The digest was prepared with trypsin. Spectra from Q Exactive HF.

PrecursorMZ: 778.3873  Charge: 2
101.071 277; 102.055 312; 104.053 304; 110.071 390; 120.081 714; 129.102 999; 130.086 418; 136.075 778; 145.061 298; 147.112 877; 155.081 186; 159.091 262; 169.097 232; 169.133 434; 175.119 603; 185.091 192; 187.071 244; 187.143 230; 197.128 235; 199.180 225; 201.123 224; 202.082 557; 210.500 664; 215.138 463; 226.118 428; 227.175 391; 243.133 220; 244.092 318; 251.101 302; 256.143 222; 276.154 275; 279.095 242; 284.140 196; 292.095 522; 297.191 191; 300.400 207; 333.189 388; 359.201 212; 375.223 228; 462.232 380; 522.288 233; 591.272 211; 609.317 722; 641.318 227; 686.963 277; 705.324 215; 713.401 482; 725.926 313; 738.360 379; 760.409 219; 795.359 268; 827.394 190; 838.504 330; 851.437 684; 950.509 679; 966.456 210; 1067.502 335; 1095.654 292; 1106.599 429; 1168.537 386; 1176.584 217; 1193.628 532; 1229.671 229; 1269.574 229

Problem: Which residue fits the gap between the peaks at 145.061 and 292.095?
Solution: Measured gap 147.034 versus residue mass 147.035: a match to methionine (M) with oxidation.

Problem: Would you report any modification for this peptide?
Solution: Yes. Reportable: oxidation on M3.

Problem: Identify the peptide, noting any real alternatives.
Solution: SGM[Oxidation]ASGVVIESFLDK (0.99)

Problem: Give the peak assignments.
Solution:
147.112: y1
375.223: y3
522.288: y4
609.317: y5
738.360: y6
851.437: y7
950.509: y8
1106.599: y10
1193.628: y11
145.061: b2
292.095: b3
705.324: b8
129.102: y1-H2O
130.086: y1-NH3
1176.584: y11-NH3
641.318: b8-CH4SO
102.055: imm E
104.053: imm M
120.081: imm F

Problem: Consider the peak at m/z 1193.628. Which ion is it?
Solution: That's y11 at m/z 1193.628, in other words the last 11 residues (SGVVIESFLDK), charge 1+.

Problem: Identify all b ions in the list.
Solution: b2, b3 and b8.